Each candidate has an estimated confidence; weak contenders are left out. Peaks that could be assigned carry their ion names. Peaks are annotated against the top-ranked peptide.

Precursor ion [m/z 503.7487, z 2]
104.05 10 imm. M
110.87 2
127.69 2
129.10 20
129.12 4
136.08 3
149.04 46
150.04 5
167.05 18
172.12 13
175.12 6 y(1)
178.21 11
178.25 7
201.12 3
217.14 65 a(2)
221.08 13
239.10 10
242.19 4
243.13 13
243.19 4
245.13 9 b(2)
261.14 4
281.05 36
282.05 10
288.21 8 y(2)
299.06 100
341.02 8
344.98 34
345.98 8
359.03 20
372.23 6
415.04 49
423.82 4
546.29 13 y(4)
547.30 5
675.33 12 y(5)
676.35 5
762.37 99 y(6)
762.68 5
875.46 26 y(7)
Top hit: MLSEEELR [99%]
Formula: C41H71N11O16S | Protein match: Uncharacterized protein (I4F81_004576, A0ACC3BVU0) | Position in protein: 110-117 | Observed mass: 1005.483 Da | Stretches of unproven order: none

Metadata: Source species: Pyropia haitanensis. Conditions of this sample: material: thalli; treatment: hydrated (control). Proteolysis: trypsin. Spectra were acquired by HCD fragmentation; the instrument was Orbitrap Fusion Lumos.